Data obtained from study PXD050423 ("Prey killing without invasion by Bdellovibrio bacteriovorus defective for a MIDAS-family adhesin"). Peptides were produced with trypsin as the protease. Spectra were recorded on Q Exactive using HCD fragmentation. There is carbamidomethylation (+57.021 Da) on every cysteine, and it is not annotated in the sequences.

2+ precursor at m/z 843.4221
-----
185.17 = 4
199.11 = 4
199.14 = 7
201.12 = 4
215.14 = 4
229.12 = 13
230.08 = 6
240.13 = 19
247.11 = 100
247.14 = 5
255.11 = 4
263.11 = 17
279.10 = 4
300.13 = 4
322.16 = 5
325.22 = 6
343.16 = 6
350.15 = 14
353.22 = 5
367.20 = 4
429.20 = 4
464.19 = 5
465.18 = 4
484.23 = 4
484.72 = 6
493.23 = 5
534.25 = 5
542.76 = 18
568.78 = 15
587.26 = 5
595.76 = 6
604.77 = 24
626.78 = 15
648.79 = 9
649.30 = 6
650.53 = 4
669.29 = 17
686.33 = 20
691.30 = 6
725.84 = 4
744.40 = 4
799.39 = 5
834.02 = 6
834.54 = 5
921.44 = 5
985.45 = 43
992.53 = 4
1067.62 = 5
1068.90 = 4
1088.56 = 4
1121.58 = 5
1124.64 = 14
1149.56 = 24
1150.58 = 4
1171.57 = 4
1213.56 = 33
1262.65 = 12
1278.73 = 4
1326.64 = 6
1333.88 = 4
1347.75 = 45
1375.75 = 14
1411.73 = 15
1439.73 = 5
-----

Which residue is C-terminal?
M, that is, methionine.

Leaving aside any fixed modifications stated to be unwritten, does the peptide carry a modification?
Yes. The peptide carries the following: oxidation on M4.

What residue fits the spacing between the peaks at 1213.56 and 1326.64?
The spacing of 113.08 matches leucine or isoleucine (L/I), whose residue mass is 113.08.

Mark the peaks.
247.11 y2 +PM | 587.26 b5 | 686.33 b6 +V | 429.20 b8++ +NG | 985.45 b9 +Q | 493.23 b9++ | 542.76 b10++ +V | 1213.56 b11 +E | 1326.64 b12 +I | 1439.73 b13 +L | 255.11 b2-NH3 | 484.23 b9-H2O++ | 484.72 b9-NH3++ | 534.25 b10-NH3++ | 1262.65 b12-CH4SO | 1411.73 a13 | 201.12 internal VE-CO | 229.12 internal VE | 300.13 internal NGQ

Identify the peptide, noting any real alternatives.
1) DRPM[+15.9949]AVNGQVEILPM (99%)

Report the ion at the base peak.
m/z 247.11 is due to y2, that is, the last 2 residues (PM), charge 1+.

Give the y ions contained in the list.
y2.

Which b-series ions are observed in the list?
b5, b6, b8, b9, b10, b11, b12 and b13.